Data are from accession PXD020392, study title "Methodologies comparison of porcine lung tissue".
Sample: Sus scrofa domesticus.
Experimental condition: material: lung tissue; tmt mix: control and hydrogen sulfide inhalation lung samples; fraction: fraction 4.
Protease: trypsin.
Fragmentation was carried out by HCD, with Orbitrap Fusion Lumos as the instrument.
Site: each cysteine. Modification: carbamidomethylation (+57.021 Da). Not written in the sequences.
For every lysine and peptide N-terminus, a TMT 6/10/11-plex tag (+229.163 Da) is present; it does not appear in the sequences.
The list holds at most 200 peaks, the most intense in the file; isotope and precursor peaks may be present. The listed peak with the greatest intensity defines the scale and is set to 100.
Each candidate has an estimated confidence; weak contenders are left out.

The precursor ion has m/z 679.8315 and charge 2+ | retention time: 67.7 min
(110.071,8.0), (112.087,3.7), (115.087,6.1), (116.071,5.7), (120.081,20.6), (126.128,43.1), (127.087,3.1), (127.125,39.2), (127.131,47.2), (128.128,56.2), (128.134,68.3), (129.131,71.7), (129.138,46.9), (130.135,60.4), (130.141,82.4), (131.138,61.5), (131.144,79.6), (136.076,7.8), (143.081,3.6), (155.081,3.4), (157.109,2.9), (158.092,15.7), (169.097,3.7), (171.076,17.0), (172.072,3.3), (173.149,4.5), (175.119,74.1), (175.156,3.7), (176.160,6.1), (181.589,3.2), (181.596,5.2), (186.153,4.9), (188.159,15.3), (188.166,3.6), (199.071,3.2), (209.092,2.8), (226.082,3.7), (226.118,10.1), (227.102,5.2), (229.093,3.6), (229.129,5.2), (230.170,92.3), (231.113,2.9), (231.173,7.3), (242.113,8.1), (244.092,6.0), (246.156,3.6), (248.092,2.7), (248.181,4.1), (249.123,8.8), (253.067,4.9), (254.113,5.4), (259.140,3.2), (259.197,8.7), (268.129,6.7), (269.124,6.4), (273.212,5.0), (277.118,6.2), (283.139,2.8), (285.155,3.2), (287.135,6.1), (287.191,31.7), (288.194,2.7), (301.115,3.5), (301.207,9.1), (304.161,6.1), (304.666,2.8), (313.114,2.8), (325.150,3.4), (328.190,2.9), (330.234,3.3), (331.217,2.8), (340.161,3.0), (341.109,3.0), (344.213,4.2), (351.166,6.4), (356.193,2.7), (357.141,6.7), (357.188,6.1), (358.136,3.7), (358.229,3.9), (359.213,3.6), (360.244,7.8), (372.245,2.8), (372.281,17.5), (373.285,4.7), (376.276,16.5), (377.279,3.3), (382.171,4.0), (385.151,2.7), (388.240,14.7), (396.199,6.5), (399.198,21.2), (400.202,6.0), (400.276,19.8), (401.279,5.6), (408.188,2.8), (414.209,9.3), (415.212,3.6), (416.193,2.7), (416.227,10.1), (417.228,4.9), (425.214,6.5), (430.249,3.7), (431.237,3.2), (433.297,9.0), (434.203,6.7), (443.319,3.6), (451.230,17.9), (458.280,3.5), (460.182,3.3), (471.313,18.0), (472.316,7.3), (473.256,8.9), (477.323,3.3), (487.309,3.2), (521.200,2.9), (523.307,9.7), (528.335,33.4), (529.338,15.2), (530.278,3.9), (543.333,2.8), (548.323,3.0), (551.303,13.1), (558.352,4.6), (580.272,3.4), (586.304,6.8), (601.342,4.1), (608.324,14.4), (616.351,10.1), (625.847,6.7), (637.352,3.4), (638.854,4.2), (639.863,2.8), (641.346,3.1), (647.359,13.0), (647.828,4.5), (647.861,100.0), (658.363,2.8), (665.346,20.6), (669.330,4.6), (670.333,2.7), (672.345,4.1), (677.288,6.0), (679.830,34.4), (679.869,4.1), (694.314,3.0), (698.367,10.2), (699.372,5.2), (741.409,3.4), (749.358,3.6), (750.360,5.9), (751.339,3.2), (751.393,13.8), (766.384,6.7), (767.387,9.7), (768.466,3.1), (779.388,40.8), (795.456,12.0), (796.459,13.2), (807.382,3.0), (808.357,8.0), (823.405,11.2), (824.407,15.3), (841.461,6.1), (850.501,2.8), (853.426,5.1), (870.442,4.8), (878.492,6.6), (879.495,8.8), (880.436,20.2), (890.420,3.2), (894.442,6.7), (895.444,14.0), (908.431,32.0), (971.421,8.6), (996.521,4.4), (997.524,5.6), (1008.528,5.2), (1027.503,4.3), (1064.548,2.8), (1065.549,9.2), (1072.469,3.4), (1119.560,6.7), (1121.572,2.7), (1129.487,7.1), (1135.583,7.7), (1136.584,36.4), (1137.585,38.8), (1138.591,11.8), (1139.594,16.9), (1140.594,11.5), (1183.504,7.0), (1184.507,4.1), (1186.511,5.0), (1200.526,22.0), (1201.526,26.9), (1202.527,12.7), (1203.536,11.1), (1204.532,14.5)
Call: GTYGGNEFER
Probability: 99%
Other candidates: n/a
Mods: only the fixed ones
Share of listed intensity explained: 51%
Observed mass: 1357.648 Da
Annotation:
  112.087 immonium R-17
  120.081 immonium F
  126.128 tag reporter
  127.125 tag reporter
  127.131 tag reporter
  128.128 tag reporter
  128.134 tag reporter
  129.131 tag reporter
  129.138 tag reporter
  130.135 tag reporter
  130.141 tag reporter
  131.138 tag reporter
  131.144 tag reporter
  136.076 immonium Y
  157.109 y1-18
  158.092 y1-17
  175.119 y1
  229.093 internal-GGN
  230.170 cleaved tag
  231.173 cleaved tag M+1
  259.197 a1
  287.135 y2-17
  287.191 b1
  288.194 b1 M+1
  301.115 internal-GNE
  304.161 y2
  358.136 internal-GGNE
  360.244 a2
  388.240 b2
  434.203 y3-17
  451.230 y3
  523.307 a3
  551.303 b3
  580.272 y4
  608.324 b4
  637.352 a5
  665.346 b5
  677.288 y5-17
  679.830 precursor^2+
  694.314 y5
  751.339 y6
  751.393 a6
  779.388 b6
  808.357 y7
  880.436 a7
  890.420 b7-18
  908.431 b7
  971.421 y8
  1072.469 y9